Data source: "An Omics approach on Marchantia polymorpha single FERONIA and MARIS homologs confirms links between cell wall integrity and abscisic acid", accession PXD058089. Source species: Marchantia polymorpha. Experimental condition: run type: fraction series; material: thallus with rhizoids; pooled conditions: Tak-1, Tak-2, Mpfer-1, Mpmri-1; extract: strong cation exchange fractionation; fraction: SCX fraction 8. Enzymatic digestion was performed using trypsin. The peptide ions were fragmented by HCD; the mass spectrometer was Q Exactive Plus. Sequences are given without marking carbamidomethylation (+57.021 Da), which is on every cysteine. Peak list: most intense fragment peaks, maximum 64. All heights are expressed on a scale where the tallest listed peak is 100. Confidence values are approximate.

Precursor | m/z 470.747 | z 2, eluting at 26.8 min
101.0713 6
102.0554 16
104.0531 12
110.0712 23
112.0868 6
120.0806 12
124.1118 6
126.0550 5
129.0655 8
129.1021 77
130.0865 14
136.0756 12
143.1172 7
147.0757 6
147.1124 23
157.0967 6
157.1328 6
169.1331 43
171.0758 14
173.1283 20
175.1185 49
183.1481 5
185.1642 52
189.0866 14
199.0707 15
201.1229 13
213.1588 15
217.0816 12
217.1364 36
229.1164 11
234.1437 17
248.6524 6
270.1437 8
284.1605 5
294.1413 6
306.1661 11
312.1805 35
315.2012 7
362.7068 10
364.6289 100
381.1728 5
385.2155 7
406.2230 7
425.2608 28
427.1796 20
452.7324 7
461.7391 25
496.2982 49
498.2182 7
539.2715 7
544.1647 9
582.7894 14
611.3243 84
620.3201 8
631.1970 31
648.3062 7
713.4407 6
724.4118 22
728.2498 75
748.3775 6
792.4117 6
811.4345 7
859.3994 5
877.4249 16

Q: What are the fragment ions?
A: 175.1185 = y1, 312.1805 = y2, 425.2608 = y3, 496.2982 = y4, 248.6524 = y4^2, 611.3243 = y5, 306.1661 = y5^2, 724.4118 = y6, 362.7068 = y6^2, 811.4345 = y7, 406.2230 = y7^2, 217.0816 = b2, 199.0707 = b2-H2O, 427.1796 = b4-H2O, 498.2182 = b5-H2O, 102.0554 = a1, 189.0866 = a2, 461.7391 = p-H2O^2, 110.0712 = imm. H, 112.0868 = imm. R-NH3

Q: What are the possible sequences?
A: {"ESIDAIHR": "99%"}

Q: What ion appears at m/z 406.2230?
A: The peak at m/z 406.2230 comes from y7^2, that is, the last 7 residues (SIDAIHR), charge 2+.

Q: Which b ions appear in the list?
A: b2.

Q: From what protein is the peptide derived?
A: Delta(3)-Delta(2)-enoyl-CoA isomerase (AXG93_4295s1020, A0A176WAS4), residues 109 to 116; it is shared, with other genes numbering 1.